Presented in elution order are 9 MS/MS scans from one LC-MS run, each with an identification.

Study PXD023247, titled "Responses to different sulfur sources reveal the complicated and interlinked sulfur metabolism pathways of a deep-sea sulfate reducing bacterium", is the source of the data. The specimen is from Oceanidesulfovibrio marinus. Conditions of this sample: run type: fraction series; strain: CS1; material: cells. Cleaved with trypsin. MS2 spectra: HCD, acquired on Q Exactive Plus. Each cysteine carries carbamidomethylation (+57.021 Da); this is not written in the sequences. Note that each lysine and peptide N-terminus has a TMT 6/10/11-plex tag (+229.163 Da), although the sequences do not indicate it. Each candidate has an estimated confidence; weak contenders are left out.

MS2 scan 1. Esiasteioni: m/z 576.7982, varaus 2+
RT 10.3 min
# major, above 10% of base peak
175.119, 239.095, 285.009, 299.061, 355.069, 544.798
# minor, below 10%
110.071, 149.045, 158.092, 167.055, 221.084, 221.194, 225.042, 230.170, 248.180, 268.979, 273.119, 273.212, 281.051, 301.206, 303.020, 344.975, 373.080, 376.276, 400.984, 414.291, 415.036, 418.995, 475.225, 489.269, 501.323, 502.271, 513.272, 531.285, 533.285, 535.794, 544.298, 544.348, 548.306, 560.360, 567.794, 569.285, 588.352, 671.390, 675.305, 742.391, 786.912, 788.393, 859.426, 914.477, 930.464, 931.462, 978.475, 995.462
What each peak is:
- 175.119: y1
- 301.206: b1
- 414.291: b2
- 501.323: b3
- 588.352: b4
- 978.475: b7
- 158.092: y1-NH3
- 273.119: y2-NH3
- 675.305: y6-CH4SO
- 788.393: y7-CH4SO
- 671.390: b5-CH4SO
- 914.477: b7-CH4SO
- 273.212: a1
- 560.360: a4
- 544.798: parent-CH4SO++
- 567.794: parent-H2O++
- 230.170: whole tag
Interpretation: ALSSM(ox)QDR
Assignment confidence: probable, 90%
Chemical formula: C43[13C]4H82N13[15N]O17S
Measured neutral mass: 1151.582 Da

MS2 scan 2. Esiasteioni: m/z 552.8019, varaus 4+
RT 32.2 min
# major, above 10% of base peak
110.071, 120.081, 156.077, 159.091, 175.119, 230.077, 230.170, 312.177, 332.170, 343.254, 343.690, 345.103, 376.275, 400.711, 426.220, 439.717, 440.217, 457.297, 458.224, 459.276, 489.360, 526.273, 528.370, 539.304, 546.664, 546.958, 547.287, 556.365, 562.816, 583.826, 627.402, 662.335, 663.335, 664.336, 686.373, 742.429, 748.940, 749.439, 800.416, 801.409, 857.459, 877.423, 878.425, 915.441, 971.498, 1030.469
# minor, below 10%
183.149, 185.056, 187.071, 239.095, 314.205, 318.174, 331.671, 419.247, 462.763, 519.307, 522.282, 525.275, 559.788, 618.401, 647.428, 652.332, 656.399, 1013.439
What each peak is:
- 376.275: y1
- 489.360: y2
- 647.428: y4
- 562.816: y8++
- 459.276: b2
- 528.370: y3-H2O
- 110.071: H immonium
- 159.091: W immonium
- 230.170: whole tag
Interpretation: QTWNDPLPNHETGLK
Assignment confidence: probable, 90%
Chemical formula: C93[13C]8H156N24[15N]2O29
Protein match: Acetate kinase (ackA, A0A6P1ZHA9)
Position in protein: 58-72
Organism: Oceanidesulfovibrio marinus
Measured neutral mass: 2207.178 Da

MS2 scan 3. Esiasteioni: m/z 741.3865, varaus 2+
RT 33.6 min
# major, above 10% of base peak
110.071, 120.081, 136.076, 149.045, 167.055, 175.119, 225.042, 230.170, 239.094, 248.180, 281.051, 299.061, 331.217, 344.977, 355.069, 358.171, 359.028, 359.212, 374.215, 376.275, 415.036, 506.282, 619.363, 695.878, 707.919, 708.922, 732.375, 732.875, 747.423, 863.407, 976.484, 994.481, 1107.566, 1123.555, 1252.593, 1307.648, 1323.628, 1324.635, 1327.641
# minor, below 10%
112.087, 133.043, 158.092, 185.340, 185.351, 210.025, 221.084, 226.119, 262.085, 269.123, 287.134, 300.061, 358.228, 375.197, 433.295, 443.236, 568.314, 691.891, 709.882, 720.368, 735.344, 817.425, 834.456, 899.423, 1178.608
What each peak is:
- 175.119: y1
- 375.197: y3
- 735.344: y6
- 863.407: y7
- 976.484: y8
- 1123.555: y9
- 359.212: b1
- 506.282: b2
- 619.363: b3
- 747.423: b4
- 834.456: b5
- 994.481: b6
- 1107.566: b7
- 1178.608: b8
- 1307.648: b9
- 158.092: y1-NH3
- 287.134: y2-NH3
- 358.171: y3-NH3
- 817.425: b5-NH3
- 331.217: a1
- 732.375: parent-H2O++
- 732.875: parent-NH3++
- 112.087: R-NH3 immonium
- 120.081: F immonium
- 133.043: C(cam) immonium
- 230.170: whole tag
Interpretation: EFLQSCLAER
Assignment confidence: secure, 99%
Chemical formula: C61[13C]4H105N16[15N]O20S
Protein match: DNA mismatch repair protein MutL (mutL, A0ABX6NL73)
Position in protein: 555-564
Organism: Oceanidesulfovibrio marinus
Measured neutral mass: 1480.758 Da

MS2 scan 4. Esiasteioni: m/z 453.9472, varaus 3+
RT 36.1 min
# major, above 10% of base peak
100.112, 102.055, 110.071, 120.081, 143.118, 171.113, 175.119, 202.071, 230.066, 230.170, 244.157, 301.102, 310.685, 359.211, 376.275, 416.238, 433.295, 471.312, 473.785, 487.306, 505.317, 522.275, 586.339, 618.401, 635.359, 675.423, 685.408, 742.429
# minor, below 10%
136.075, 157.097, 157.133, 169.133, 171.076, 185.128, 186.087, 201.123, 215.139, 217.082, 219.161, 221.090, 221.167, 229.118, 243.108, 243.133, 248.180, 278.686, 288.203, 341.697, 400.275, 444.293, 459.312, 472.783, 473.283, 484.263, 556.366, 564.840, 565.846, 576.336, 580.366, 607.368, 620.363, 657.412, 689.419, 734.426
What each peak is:
- 376.275: y1
- 505.317: y2
- 618.401: y3
- 675.423: y4
- 400.275: b2
- 471.312: b3
- 586.339: b4
- 685.408: b5
- 742.429: b6
- 487.306: y2-H2O
- 244.157: y2-H2O++
- 657.412: y4-H2O
- 143.118: int GL-CO
- 157.097: int VG
- 157.133: int LA-CO
- 171.113: int GL
- 185.128: int LA
- 215.139: int LE-CO
- 243.133: int LE
- 102.055: E immonium
- 230.170: whole tag
Interpretation: GLADVGLEK
Assignment confidence: secure, 99%
Chemical formula: C55[13C]8H108N12[15N]2O18
Protein match: ABC transporter (DQK91_21150, A0A6P1ZDX6)
Position in protein: 130-138
Organism: Oceanidesulfovibrio marinus
Measured neutral mass: 1358.820 Da

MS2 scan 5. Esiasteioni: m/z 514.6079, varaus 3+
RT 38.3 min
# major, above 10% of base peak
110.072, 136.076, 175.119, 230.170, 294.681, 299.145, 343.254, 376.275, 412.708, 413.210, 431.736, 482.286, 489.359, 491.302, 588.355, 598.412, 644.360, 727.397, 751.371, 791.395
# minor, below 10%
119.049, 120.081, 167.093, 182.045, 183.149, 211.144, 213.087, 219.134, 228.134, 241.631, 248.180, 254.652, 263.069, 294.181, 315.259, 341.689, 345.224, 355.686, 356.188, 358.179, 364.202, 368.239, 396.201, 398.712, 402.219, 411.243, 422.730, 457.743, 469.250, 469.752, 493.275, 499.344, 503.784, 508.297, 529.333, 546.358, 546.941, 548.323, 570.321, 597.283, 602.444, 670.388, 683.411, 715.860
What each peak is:
- 376.275: y1
- 491.302: y2
- 588.355: y3
- 294.681: y3++
- 343.254: b1
- 529.333: b2
- 644.360: b3
- 791.395: b4
- 727.397: b4-CH4SO
- 315.259: a1
- 493.275: parent-CH4SO+++
- 213.087: int PD
- 263.069: int DM(ox)
- 136.076: Y immonium
- 230.170: whole tag
Interpretation: LWDM(ox)YPDK
Assignment confidence: secure, 99%
Chemical formula: C66[13C]8H110N12[15N]2O19S
Protein match: Hydantoinase/oxoprolinase family protein (DQK91_07340, A0A6P1ZMB1)
Position in protein: 364-371
Organism: Oceanidesulfovibrio marinus
Measured neutral mass: 1540.802 Da

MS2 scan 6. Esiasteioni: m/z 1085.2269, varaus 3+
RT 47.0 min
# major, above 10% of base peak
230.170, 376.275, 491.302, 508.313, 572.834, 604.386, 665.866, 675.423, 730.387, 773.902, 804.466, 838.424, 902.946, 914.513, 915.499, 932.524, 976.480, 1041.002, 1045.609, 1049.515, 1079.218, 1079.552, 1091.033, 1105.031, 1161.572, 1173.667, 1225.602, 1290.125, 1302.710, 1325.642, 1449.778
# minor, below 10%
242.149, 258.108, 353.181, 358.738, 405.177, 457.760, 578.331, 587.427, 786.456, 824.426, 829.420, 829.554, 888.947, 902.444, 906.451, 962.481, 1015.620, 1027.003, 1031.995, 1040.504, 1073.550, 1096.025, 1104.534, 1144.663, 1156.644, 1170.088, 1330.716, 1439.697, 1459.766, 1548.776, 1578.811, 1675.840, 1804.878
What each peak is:
- 376.275: y1
- 491.302: y2
- 604.386: y3
- 675.423: y4
- 804.466: y5
- 932.524: y6
- 1045.609: y7
- 1173.667: y8
- 1302.710: y9
- 1449.778: y10
- 1578.811: y11
- 962.481: y14++
- 1027.003: y15++
- 587.427: b1
- 358.738: b2++
- 829.554: b3
- 1015.620: b5
- 508.313: b5++
- 1144.663: b6
- 572.834: b6++
- 1330.716: b8
- 665.866: b8++
- 1459.766: b9
- 730.387: b9++
- 773.902: b10++
- 1675.840: b11
- 838.424: b11++
- 1804.878: b12
- 902.946: b12++
- 976.480: b13++
- 1041.002: b14++
- 1105.031: b15++
- 1161.572: b16++
- 1225.602: b17++
- 1290.125: b18++
- 1325.642: b19++
- 1439.697: b21++
- 786.456: y5-H2O
- 914.513: y6-H2O
- 915.499: y6-NH3
- 457.760: y6-H2O++
- 1156.644: y8-NH3
- 578.331: y8-H2O++
- 888.947: y13-H2O++
- 829.420: b11-H2O++
- 1031.995: b14-H2O++
- 1096.025: b15-H2O++
- 1079.218: parent-H2O+++
- 1079.552: parent-NH3+++
- 242.149: int QL
- 258.108: int EQ
- 405.177: int FEQ
- 230.170: whole tag
Interpretation: KELGEEGEESEEFEQLQEALDK
Assignment confidence: secure, 99%
Chemical formula: C132[13C]12H228N29[15N]3O52
Protein match: Lon protease (lon, A0A6P1ZFG2)
Position in protein: 270-291
Organism: Oceanidesulfovibrio marinus
Measured neutral mass: 3252.659 Da

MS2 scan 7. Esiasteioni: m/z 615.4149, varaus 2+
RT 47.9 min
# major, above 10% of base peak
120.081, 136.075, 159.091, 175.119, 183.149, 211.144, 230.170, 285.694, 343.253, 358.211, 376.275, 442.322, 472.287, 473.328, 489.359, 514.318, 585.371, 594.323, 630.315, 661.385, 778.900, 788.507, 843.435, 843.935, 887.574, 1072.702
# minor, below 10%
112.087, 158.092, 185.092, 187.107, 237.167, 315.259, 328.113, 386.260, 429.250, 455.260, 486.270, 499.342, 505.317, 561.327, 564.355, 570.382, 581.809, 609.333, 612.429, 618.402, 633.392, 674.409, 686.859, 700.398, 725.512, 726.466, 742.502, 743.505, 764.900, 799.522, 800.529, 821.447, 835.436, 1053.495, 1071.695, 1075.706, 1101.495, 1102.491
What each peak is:
- 376.275: y1
- 505.317: y2
- 618.402: y3
- 788.507: y5
- 887.574: y6
- 343.253: b1
- 442.322: b2
- 499.342: b3
- 612.429: b4
- 725.512: b5
- 315.259: a1
- 230.170: whole tag
Interpretation: LVGLLEK
Assignment confidence: probable, 90%
Chemical formula: C52[13C]8H106N10[15N]2O14
Measured neutral mass: 1228.815 Da

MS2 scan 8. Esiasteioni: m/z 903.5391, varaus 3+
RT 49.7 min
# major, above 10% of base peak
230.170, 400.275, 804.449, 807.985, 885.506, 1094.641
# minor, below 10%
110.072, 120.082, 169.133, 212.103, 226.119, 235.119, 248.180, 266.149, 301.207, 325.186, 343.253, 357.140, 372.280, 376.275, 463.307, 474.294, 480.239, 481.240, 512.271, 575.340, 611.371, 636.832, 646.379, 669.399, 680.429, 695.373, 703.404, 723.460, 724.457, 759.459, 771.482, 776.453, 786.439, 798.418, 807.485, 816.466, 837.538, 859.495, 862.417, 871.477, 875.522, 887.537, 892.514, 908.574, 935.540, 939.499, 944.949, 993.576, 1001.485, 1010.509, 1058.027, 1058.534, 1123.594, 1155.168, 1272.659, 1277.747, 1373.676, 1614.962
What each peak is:
- 376.275: y1
- 463.307: y2
- 723.460: y4
- 935.540: y6
- 759.459: y9++
- 1614.962: y10
- 807.985: y10++
- 1155.168: y17++
- 301.207: b1
- 400.275: b2
- 611.371: b4
- 724.457: b5
- 837.538: b6
- 908.574: b7
- 1094.641: b9
- 887.537: b13++
- 993.576: b15++
- 372.280: a2
- 212.103: int PN
- 226.119: int PQ
- 325.186: int PNI
- 680.429: int PPQK
- 892.514: int PPQKPD
- 120.082: F immonium
- 230.170: whole tag
Interpretation: AVPNILAADPPQKPDFLSK
Assignment confidence: secure, 99%
Chemical formula: C117[13C]12H209N26[15N]3O33
Protein match: Serine/threonine protein kinase (E8L03_11370, A0ABX6NGU4)
Position in protein: 230-248
Organism: Oceanidesulfovibrio marinus
Measured neutral mass: 2707.595 Da

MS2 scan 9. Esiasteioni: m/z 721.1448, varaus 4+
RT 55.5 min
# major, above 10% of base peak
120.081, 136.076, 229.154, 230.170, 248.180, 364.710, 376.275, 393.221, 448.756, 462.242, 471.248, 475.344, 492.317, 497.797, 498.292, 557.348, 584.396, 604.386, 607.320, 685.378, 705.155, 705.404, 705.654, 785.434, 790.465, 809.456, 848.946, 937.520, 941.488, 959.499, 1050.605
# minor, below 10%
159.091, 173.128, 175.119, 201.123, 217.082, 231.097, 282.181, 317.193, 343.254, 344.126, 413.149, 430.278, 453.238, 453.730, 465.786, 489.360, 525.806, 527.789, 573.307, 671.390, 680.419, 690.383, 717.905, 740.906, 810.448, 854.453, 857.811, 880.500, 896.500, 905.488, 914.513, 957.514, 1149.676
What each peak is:
- 175.119: y1
- 317.193: y3
- 430.278: y4
- 680.419: y6
- 809.456: y7
- 880.500: y8
- 937.520: y9
- 1050.605: y10
- 525.806: y10++
- 1149.676: y11
- 690.383: y13++
- 740.906: y14++
- 848.946: y16++
- 905.488: y17++
- 343.254: b1
- 557.348: b3
- 671.390: b4
- 785.434: b6
- 959.499: b8
- 854.453: b7-H2O
- 941.488: b8-H2O
- 230.170: whole tag
Interpretation: LVDNGGSSILSETTEVIGAEHLLAAR
Assignment confidence: secure, 99%
Chemical formula: C121[13C]4H210N33[15N]O43
Measured neutral mass: 2880.550 Da